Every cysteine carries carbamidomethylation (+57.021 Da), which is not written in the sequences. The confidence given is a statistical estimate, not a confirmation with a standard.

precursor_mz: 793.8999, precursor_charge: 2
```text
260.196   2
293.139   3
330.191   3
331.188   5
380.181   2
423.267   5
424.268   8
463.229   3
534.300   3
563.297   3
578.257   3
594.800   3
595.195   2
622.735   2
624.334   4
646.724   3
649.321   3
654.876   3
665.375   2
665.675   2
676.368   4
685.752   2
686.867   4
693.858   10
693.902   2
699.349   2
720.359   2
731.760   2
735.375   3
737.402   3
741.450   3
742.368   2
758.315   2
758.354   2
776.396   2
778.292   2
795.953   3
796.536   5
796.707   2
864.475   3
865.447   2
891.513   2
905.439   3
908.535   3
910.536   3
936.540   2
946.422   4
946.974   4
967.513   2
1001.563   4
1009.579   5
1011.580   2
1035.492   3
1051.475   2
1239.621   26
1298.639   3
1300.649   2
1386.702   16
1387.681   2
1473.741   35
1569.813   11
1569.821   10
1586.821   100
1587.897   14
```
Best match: ISFDDTDKLEYLK
Assignment confidence: probable
Elemental formula: C72H111N15O25 | Theoretical neutral mass: 1585.7876 Da | Mass error: -1.5 ppm | Share of listed intensity explained: 15% | Backbone bonds with an ion: 6 of 12 | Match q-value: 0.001 | Neutral mass: 1585.785 Da
Fragment assignments: y_2 at 260.196, y_3 at 423.267, y_5 at 665.375, y_10 at 1239.621, y_11 at 1386.702, b_9 at 1035.492, y_4-H2O at 534.300

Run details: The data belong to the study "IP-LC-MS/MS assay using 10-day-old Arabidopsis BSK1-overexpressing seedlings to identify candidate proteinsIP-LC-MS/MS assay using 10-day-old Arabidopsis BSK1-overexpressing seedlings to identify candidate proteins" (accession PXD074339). Source organism: Arabidopsis thaliana. Seedling proteins extracted in sucrose/Tris buffer, anti-GFP magnetic bead immunoprecipitation, DTT reduction, iodoacetamide alkylation, trypsin digestion; Easy-nLC 1200 coupled to timsTOF Pro LC-MS/MS. Sample conditions: material: seedlings; time: 10 days; extract: anti-GFP immunoprecipitation. The proteins were cleaved with trypsin. The instrument was timsTOF Pro, and the fragmentation method was CID.